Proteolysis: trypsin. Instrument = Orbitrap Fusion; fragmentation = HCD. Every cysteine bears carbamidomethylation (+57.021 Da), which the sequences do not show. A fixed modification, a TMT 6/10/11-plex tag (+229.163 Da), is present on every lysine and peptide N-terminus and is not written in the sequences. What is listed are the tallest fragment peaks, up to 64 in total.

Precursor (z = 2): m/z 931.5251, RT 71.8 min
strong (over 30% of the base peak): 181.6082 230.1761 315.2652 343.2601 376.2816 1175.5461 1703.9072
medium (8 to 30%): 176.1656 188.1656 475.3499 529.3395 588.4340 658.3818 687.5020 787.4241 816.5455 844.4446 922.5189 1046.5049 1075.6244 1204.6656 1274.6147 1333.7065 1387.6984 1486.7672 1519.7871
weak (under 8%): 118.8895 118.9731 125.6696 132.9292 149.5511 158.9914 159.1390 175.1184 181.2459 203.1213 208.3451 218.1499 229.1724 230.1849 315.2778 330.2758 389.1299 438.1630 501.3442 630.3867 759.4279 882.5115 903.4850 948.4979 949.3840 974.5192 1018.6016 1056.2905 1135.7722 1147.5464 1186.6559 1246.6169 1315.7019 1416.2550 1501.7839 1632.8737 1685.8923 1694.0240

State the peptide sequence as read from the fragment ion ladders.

Precursor at m/z 931.5251 and 2+, hence neutral mass 1861.036 Da.

From a start of water plus a proton (19.018), the y ions read from the C-terminal end:
y1 376.2816: +357.2638 = K(+229.16)
y2 475.3499: +99.0683 = V
y3 588.4340: +113.0841 = L/I
y4 687.5020: +99.0680 = V
y5 816.5455: +129.0435 = E
y7 1018.6016: +202.0561 = a gap that may be D + S (this step gives no order)
y8 1075.6244: +57.0228 = G
y9 1204.6656: +129.0412 = E
y10 1333.7065: +129.0409 = E
y11 1519.7871: +186.0806 = W
Mass difference, last y ion to MH+: 342.26 = L/I with the terminal +229.16

Stepping through the b ions from the N-terminus, beginning from a proton (1.007):
b1 343.2601: +342.2528 = L/I with the terminal +229.16
b2 529.3395: +186.0794 = W
b3 658.3818: +129.0423 = E
b4 787.4241: +129.0423 = E
b5 844.4446: +57.0205 = G
b7 1046.5049: +202.0603 = a gap that may be A + M, or D + S (this step gives no order)
b8 1175.5461: +129.0412 = E
b9 1274.6147: +99.0686 = V
b10 1387.6984: +113.0837 = L/I
b11 1486.7672: +99.0688 = V
Beyond the last b ion, up to the whole peptide (MH+, less water): 357.27 = K(+229.16)

Combined: LWEEG[202.0603 Da]EVLVK. These steps give only the mass of each gap. Mass does not tell L from I, so L stands for either.

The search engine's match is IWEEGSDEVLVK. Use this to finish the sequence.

The gap of 202.0603 is SD, calculated 202.059.
Total: 1861.024 Da calculated, 1861.036 Da from the precursor.

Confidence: 99%
Peak labels: a1 at 315.2652 | b1 at 343.2601 | y1 at 376.2816 | internal EGSD at 389.1299 | y2 at 475.3499 | a2 at 501.3442 | b2 at 529.3395 | y3 at 588.4340 | a3 at 630.3867 | b3 at 658.3818 | y4 at 687.5020 | a4 at 759.4279 | b4 at 787.4241 | y5 at 816.5455 | b5 at 844.4446 | prec-H2O²⁺ at 922.5189 | y7 at 1018.6016 | b7 at 1046.5049 | y8 at 1075.6244 | a8 at 1147.5464 | b8 at 1175.5461 | y9-H2O at 1186.6559 | y9 at 1204.6656 | a9 at 1246.6169 | b9 at 1274.6147 | y10-H2O at 1315.7019 | y10 at 1333.7065 | b10 at 1387.6984 | b11 at 1486.7672 | y11-H2O at 1501.7839 | y11 at 1519.7871